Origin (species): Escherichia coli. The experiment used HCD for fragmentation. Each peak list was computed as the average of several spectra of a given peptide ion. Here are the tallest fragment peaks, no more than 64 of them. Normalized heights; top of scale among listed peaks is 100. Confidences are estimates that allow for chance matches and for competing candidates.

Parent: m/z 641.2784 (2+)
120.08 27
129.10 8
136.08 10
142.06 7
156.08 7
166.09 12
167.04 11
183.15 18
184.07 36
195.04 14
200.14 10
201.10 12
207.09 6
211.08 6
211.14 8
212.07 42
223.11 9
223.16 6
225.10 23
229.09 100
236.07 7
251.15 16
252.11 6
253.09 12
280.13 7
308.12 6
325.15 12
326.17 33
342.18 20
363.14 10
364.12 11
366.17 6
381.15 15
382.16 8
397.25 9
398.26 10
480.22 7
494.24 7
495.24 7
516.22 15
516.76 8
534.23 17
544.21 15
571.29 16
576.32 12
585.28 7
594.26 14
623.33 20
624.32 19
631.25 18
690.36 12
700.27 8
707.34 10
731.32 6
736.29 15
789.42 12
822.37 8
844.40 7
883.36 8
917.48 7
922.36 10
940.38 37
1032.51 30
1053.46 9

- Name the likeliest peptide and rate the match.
  NNIGFSDHSSGF
Probability correct: 0.99
Also possible: none

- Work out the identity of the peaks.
  120.08 Imm-F, 166.09 y1+, 201.10 a2+, 207.09 int. HS-H2O, 211.08 b2-H2O+, 212.07 b2-NH3+, 223.11 y2+, 225.10 int. HS, 229.09 b2+, 253.09 int. DH, 325.15 b3-NH3+, 342.18 b3+, 516.22 y5-H2O+, 534.23 y5+, 631.25 y6-H2O+, 736.29 y7+, 883.36 y8+, 940.38 y9+, 1053.46 y10+

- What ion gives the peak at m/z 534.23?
  The signal at m/z 534.23 corresponds to y5+, namely the last 5 residues (HSSGF), charge 1+.

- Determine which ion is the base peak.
  The peak at m/z 229.09 is assigned to b2+, which represents the first 2 residues (NN), charge 1+.

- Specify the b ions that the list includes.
  b2 and b3.